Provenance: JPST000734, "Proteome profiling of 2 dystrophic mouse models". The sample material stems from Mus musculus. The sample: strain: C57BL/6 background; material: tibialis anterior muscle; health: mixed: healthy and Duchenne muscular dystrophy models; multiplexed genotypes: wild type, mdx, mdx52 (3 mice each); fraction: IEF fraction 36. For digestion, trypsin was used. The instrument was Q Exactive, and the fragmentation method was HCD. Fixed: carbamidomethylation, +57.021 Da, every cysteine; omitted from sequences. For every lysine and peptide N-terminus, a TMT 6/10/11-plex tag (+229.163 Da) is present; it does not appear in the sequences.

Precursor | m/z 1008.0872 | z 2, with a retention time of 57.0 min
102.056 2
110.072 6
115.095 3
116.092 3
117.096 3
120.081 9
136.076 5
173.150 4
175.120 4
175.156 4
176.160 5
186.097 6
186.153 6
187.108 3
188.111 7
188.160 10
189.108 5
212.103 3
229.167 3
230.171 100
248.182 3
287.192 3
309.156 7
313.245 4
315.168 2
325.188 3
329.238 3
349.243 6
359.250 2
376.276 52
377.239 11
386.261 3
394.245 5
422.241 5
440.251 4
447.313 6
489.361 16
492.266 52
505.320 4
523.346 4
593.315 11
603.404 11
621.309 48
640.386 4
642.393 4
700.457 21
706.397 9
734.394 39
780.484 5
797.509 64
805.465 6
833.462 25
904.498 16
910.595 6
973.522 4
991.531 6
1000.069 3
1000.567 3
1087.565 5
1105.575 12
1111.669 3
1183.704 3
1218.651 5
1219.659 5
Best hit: FDELVASNLPPNLK
ID confidence: 99%
Alternatives: nothing close
Molecular formula: C87[13C]8H153N19[15N]2O26
Calculated mass: 2014.1505 Da
Bond coverage: 13 of 13
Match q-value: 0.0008
Protein's organism: Mus musculus
Measured neutral mass: 2014.160 Da
Residues whose order the peaks leave open: none
Matched peaks:
102.056 2 imm E
110.072 6 unknown
115.095 3 unknown
116.092 3 unknown
117.096 3 unknown
120.081 9 imm F
136.076 5 unknown
173.150 4 unknown
175.120 4 unknown
175.156 4 unknown
176.160 5 unknown
186.097 6 unknown
186.153 6 unknown
187.108 3 unknown
188.111 7 unknown
188.160 10 unknown
189.108 5 unknown
212.103 3 int PN
229.167 3 unknown
230.171 100 intact tag
248.182 3 unknown
287.192 3 unknown
309.156 7 int PPN
313.245 4 unknown
315.168 2 int SNL
325.188 3 int NLP
329.238 3 unknown
349.243 6 a1
359.250 2 y1-NH3
376.276 52 y1
377.239 11 b1
386.261 3 unknown
394.245 5 unknown
422.241 5 int NLPP
440.251 4 unknown
447.313 6 unknown
489.361 16 y2
492.266 52 b2
505.320 4 unknown
523.346 4 unknown
593.315 11 a3
603.404 11 y3
621.309 48 b3
640.386 4 unknown
642.393 4 unknown
700.457 21 y4
706.397 9 a4
734.394 39 b4
780.484 5 y5-NH3
797.509 64 y5
805.465 6 a5
833.462 25 b5
904.498 16 b6
910.595 6 y6
973.522 4 b7-H2O
991.531 6 b7
1000.069 3 unknown
1000.567 3 unknown
1087.565 5 b8-H2O
1105.575 12 b8
1111.669 3 y8
1183.704 3 unknown
1218.651 5 b9
1219.659 5 b9 isotope